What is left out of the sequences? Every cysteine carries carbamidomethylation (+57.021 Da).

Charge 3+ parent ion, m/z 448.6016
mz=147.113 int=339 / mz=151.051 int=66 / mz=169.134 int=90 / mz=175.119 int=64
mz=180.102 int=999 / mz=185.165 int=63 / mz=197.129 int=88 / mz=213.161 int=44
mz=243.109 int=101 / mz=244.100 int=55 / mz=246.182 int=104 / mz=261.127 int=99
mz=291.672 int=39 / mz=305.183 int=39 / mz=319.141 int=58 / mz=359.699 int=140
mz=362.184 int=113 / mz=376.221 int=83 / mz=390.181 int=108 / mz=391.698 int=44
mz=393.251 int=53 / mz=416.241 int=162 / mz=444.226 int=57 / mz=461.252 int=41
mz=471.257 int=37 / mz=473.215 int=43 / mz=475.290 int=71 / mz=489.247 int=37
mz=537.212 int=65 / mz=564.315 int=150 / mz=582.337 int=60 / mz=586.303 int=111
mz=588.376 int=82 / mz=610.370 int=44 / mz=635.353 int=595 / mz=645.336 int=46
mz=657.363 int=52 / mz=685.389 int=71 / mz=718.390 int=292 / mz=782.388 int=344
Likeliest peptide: KIGGDVSVLVAGTK [0.99]
PTMs: none
Molecular formula: C59H106N16O19
Calculated monoisotopic mass: 1342.7820 Da
Bond coverage: 7 of 13
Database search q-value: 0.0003
Precursor neutral mass: 1342.783 Da
Order not fixed by the main ion series: K1-D5, V6-S7, G12-T13
Fragment matches: y1+ 147.113 | y4-NH3++ 180.102 | y3+ 305.183 | y4+ 376.221 | b5+ 471.257 | y5+ 475.290 | y6+ 588.376 | b7+ 657.363

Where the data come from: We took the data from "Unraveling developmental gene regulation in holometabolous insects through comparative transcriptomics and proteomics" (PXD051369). Species of origin: Bombyx mori. Digest: trypsin. The mass spectrometer used was Orbitrap Exploris 480, with HCD as the fragmentation method.